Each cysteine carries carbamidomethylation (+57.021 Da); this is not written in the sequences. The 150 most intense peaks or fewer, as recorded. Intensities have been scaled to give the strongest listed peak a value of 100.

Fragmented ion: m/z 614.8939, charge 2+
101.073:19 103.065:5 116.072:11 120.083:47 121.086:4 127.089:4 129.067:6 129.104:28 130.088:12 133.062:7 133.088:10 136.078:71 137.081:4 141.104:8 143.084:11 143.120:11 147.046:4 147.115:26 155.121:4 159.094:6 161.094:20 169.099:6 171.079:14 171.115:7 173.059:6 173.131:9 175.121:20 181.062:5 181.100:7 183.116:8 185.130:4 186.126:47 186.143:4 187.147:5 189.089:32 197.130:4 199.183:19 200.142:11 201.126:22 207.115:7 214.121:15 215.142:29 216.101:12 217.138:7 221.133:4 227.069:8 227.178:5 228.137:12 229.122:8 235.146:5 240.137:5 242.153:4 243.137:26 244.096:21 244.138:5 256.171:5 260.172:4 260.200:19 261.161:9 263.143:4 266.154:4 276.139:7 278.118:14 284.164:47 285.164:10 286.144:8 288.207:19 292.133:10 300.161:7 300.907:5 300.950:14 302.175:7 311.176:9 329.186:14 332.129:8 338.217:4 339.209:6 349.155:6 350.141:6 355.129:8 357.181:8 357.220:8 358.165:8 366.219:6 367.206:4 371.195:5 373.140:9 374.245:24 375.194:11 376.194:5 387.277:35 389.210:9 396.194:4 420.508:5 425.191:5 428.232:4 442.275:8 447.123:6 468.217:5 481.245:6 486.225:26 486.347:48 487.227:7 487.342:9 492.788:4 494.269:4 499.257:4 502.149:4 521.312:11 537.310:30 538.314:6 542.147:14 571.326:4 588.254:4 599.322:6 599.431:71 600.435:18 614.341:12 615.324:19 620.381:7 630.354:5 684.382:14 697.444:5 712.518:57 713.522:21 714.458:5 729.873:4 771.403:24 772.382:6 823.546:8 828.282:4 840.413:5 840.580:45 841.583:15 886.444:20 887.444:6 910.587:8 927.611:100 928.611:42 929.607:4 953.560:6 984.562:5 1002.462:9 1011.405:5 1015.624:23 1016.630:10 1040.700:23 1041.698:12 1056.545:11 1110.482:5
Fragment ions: 175.12 (y1), 288.21 (y2), 387.28 (y3), 486.35 (y4), 599.43 (y5), 712.52 (y6), 840.58 (y7), 927.61 (y8), 1040.70 (y9), 189.09 (b2), 302.18 (b3), 389.21 (b4), 630.35 (b6), 823.55 (y7-NH3), 910.59 (y8-NH3), 171.08 (b2-H2O), 284.16 (b3-H2O), 371.20 (b4-H2O), 499.26 (b5-H2O), 161.09 (a2), 311.18 (LSQ-H2O internal), 329.19 (LSQ internal), 442.28 (LSQL internal), 101.07 (imm Q), 600.44 (y5+i), 713.52 (y6+i), 841.58 (y7+i), 928.61 (y8+i), 929.61 (y8+2i), 1041.70 (y9+i)
Best hit: STLSQLLVVLR [secure]
Mods: none
Molecular formula: C55H101N15O16
Mass error: +14.8 ppm
Explained intensity: 38%
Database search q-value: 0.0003
Source protein: ATP-dependent helicase/deoxyribonuclease subunit B (addB, A0AAW8RCI4)
Organism: Carnobacterium divergens
Precursor neutral mass: 1227.773 Da
Order not shown by the fragments: S1-T2

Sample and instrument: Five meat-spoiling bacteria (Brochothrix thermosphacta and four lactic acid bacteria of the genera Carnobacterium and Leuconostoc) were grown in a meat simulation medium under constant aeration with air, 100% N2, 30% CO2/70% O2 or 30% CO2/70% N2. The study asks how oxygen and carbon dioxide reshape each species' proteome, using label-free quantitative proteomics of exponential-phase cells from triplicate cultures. Experimental condition: material: bacterial cells; medium: meat simulation medium; time: exponential growth phase. Enzymatic digestion was performed using trypsin. MS2 spectra: HCD, acquired on Q Exactive HF-X.